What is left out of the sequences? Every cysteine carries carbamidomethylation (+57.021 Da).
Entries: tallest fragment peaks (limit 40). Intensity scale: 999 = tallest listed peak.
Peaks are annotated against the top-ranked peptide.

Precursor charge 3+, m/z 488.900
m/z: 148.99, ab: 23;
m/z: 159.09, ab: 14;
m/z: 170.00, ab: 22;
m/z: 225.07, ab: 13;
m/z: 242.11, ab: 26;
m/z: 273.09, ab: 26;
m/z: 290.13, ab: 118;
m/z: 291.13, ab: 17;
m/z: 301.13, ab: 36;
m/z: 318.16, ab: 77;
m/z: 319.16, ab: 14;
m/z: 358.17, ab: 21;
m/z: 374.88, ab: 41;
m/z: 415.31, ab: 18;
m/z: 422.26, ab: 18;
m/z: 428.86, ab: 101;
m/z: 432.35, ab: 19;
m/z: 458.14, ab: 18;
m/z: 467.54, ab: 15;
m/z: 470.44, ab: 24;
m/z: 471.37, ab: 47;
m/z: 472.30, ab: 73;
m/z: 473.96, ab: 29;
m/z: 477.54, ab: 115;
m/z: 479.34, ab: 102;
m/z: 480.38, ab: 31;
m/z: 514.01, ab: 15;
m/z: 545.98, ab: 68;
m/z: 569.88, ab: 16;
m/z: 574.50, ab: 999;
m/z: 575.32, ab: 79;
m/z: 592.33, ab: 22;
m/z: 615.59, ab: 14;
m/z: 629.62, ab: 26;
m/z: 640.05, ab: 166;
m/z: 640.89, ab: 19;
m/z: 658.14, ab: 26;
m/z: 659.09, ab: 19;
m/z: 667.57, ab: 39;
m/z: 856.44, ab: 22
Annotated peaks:
| m/z | ion |
|---|---|
| 479.34 | y4 |
| 592.33 | y5 |
| 374.88 | y6^2+ |
| 545.98 | y9^2+ |
| 574.50 | y10^2+ |
| 640.05 | y11^2+ |
| 856.44 | b7-NH3 |
| 290.13 | a2 |
| 480.38 | y4 iso1 |
Possible sequences:
- WMGLNDRLGSCR [firm, 99%]
Theoretical neutral mass: 1463.6762 Da
Matched intensity: 61%
Bond coverage: 6 of 11
Neutral mass: 1463.678 Da
Residues the ladder does not order: L4-D6, G9-R12

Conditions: The sample was prepared from Mus musculus. For digestion, trypsin was used. Spectrometer: LTQ Orbitrap Velos. The fragment scans are low resolution (about ±0.5 m/z).